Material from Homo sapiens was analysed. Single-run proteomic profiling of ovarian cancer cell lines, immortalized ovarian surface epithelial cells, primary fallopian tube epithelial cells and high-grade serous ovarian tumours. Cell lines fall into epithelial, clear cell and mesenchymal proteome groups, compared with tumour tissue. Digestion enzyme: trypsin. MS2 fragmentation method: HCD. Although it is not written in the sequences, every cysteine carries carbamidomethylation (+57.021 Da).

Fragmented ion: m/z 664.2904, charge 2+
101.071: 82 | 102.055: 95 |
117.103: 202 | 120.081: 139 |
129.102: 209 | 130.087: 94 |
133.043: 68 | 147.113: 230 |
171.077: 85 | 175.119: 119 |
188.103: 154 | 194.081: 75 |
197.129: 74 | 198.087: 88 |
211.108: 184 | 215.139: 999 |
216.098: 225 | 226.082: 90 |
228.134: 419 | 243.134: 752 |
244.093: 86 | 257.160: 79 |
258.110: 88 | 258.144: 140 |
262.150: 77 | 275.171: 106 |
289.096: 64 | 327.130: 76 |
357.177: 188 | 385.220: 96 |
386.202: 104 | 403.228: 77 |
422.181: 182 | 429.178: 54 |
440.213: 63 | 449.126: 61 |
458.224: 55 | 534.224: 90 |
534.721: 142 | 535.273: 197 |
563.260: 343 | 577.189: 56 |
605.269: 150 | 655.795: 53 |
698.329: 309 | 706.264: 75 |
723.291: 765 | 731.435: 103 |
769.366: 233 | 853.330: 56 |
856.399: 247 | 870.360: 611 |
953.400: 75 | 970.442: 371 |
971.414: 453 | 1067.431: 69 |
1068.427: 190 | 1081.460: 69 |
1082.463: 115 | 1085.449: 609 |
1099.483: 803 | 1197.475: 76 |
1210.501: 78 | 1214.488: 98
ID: LENTFCCQQK, probability 99%
Modified residues: only the fixed ones; Formula: C54H86N16O19S2; Theoretical neutral mass: 1326.5697 Da; Precursor mass error: -2.6 ppm; Protein: Protein diaphanous homolog 3 (DIAPH3, Q9NSV4); Location: 682-691; Species: Homo sapiens; Observed mass: 1326.566 Da
Peak annotations: 147.113 y1; 275.171 y2; 403.228 y3; 563.260 y4; 723.291 y5; 870.360 y6; 971.414 y7; 1085.449 y8; 1214.488 y9; 243.134 b2; 357.177 b3; 458.224 b4; 129.102 y1-H2O; 130.087 y1-NH3; 257.160 y2-H2O; 258.144 y2-NH3; 385.220 y3-H2O; 386.202 y3-NH3; 706.264 y5-NH3; 853.330 y6-NH3; 953.400 y7-H2O; 1067.431 y8-H2O; 1068.427 y8-NH3; 534.224 y8-H2O++; 1197.475 y9-NH3; 440.213 b4-H2O; 215.139 a2; 188.103 NT-CO internal; 198.087 NT-H2O internal; 216.098 NT internal; 226.082 EN-H2O internal; 244.093 EN internal; 289.096 CQ internal; 449.126 CCQ internal; 577.189 CCQQ internal; 101.071 Imm-Q; 102.055 Imm-E; 120.081 Imm-F; 133.043 Imm-C(cam)